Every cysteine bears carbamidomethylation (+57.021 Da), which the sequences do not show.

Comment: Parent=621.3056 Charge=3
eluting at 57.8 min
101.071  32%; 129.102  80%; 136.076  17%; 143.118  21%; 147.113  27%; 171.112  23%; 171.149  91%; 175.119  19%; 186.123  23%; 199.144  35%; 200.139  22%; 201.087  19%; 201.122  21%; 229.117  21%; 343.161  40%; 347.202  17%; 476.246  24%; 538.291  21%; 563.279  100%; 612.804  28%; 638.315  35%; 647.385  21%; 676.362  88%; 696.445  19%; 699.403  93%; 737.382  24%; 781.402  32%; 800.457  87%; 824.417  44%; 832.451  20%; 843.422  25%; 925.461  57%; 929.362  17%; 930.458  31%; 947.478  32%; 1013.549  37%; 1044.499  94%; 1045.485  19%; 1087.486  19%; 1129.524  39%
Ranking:
- DGQNQMLKDGVLSETAR [99%]
Modified residues: none
Calculated monoisotopic mass: 1860.9000 Da
Bond coverage: 10 of 16
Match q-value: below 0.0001
Measured neutral mass: 1860.895 Da
Order not fixed by the main ion series: D1-Q3, N4-L7, T15-A16
Labelled peaks:
y1: 175.119
y3: 347.202
y4: 476.246
y5: 563.279
y6: 676.362
y8: 832.451
y9: 947.478
y10(2+): 538.291
y14(2+): 781.402
b10: 1087.486
y9-NH3: 930.458
immonium Q: 101.071
Apparently also in the isolation window: IGM(ox)TSVFSAEGK, 2+, precursor 621.80. Ions: y1 147.113, b2 171.112, y6 638.315, y7 737.382, y8 824.417, y9 925.461, y11 1129.524

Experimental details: Protein digestion was performed with trypsin. Fragment spectra were generated by HCD and measured on Orbitrap Exploris 480.